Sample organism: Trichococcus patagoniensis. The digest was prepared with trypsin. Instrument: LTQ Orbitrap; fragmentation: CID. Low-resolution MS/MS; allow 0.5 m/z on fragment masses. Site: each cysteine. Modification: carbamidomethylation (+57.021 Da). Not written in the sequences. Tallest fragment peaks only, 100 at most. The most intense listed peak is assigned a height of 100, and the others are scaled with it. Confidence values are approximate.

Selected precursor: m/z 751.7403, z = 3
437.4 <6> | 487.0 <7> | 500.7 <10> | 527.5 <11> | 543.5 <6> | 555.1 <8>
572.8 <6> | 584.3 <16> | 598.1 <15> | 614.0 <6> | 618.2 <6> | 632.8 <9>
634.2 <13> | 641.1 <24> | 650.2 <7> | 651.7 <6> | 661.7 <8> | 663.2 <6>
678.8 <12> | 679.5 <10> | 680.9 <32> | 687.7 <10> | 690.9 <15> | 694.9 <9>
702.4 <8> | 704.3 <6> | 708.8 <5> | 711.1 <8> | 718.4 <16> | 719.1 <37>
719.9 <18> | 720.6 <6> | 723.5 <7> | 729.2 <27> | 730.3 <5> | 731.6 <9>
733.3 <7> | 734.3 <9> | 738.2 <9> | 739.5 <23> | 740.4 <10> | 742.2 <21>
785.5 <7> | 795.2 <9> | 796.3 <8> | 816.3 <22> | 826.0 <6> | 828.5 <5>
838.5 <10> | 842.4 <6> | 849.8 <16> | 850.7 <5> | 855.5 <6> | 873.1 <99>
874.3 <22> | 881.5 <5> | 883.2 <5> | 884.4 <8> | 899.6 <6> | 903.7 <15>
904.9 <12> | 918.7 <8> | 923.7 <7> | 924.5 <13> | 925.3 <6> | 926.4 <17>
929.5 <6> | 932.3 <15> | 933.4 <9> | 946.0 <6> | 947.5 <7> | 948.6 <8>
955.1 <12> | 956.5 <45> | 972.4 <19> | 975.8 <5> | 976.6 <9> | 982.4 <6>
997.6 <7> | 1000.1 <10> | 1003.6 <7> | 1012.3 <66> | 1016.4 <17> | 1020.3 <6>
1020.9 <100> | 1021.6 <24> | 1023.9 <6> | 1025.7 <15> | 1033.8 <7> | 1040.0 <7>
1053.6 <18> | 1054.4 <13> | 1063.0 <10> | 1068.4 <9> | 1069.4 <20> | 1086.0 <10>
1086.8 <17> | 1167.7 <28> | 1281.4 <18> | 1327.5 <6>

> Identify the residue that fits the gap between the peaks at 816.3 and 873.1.
Gap of 56.8 observed, consistent with residue mass 57.0 for glycine (G).

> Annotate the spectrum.
1020.9: y20 2+ | 873.1: y9 | 956.5: y19 2+ | 719.1: b14 2+ or y21 3+ | 680.9: y20 3+ | 1167.7: b11 | 729.2: y7 | 641.1: b12 2+ | 816.3: y8 | 874.3: y9 isotope | 972.4: y10 | 849.8: y16 2+ | 584.3: b11 2+ | 690.9: b13 2+ | 1025.7: b20 2+ | 598.1: y6 | 932.3: b18 2+ | 899.6: y17 2+ | 730.3: y7 isotope | 828.5: b16 2+

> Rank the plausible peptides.
VIEGGVKIEELNVGSMAHSVGK
Match confidence: 0.99

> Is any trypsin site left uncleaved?
Missed after K7; count 1.